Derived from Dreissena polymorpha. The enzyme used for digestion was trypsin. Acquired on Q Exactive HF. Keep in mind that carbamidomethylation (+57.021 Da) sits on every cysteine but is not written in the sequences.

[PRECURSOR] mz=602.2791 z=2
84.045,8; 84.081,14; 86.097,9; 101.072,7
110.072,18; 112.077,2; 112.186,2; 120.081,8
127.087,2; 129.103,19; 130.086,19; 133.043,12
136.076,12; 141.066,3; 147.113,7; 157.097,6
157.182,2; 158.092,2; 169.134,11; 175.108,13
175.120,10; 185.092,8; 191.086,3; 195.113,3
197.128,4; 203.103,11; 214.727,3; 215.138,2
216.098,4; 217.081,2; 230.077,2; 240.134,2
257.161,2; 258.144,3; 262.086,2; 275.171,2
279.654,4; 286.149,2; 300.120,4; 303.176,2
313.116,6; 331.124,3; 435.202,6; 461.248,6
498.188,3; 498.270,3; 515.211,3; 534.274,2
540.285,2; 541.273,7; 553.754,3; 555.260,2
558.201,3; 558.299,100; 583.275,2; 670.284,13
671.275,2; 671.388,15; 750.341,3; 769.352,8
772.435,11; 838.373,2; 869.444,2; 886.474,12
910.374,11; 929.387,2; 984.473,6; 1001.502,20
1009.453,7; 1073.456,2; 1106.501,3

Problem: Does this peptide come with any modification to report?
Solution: No, nothing to report.

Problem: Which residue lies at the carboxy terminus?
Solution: Lysine [K].

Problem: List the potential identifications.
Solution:
#1 PPVCTDVCQK: 0.99

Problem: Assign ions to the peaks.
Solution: y1 (147.113), y2 (275.171), y3 (435.202), y4 (534.274), y6 (750.341), y7 (910.374), y8 (1009.453), y9 (1106.501), y9 2+ (553.754), b2 (195.113), b5 (555.260), b6 (670.284), b7 (769.352), b8 (929.387), y1-H2O (129.103), y1-NH3 (130.086), y2-H2O (257.161), y2-NH3 (258.144), immonium Q-NH3 (84.045), immonium K-NH3 (84.081), immonium Q (101.072), immonium C(cam) (133.043)

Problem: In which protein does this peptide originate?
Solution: Uncharacterized protein (DPMN_026950, A0A9D4RET4), residues 9 to 18.

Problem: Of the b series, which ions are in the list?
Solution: b2, b5, b6, b7 and b8.

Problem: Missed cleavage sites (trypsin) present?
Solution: No.

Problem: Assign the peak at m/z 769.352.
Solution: The m/z 769.352 peak is b7, meaning the first 7 residues (PPVCTDV), charge 1+.